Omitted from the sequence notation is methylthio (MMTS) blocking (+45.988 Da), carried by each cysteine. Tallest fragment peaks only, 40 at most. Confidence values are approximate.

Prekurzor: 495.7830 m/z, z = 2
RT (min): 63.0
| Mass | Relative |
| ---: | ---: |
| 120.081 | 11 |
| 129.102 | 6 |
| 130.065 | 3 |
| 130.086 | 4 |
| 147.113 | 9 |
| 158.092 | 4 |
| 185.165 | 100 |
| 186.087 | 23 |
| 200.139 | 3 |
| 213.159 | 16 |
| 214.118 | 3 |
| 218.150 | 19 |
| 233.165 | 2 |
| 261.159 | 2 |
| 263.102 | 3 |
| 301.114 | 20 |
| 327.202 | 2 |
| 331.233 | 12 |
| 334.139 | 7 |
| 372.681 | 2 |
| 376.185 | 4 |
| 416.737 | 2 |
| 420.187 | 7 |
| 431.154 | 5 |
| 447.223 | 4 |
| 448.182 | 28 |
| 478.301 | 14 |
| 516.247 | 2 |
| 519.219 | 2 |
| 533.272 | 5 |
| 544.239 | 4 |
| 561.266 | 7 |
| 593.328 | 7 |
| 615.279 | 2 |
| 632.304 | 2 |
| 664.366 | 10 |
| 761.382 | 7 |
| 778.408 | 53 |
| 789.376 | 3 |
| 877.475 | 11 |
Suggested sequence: LVNADFIAK
P(correct): 99%
PTMs: none
Bond coverage: 8 of 8
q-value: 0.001
Measured neutral mass: 989.551 Da
Order not shown by the fragments: none
Labelled peaks:
  120.081 Imm-F
  129.102 y1-H2O
  130.086 y1-NH3
  147.113 y1
  158.092 internal-NA-CO
  185.165 a2
  186.087 internal-NA
  200.139 y2-H2O
  213.159 b2
  214.118 internal-VN
  218.150 y2
  233.165 internal-FI-CO
  261.159 internal-FI
  263.102 internal-DF
  301.114 internal-NAD
  327.202 b3
  331.233 y3
  334.139 internal-ADF
  376.185 internal-DFI
  447.223 internal-ADFI
  448.182 internal-NADF
  478.301 y4
  593.328 y5
  664.366 y6
  761.382 y7-NH3
  778.408 y7
  877.475 y8

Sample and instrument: The specimen is from Marchantia polymorpha. The peptides result from digestion with trypsin. Instrument: Orbitrap Exploris 480 (fragmentation by HCD).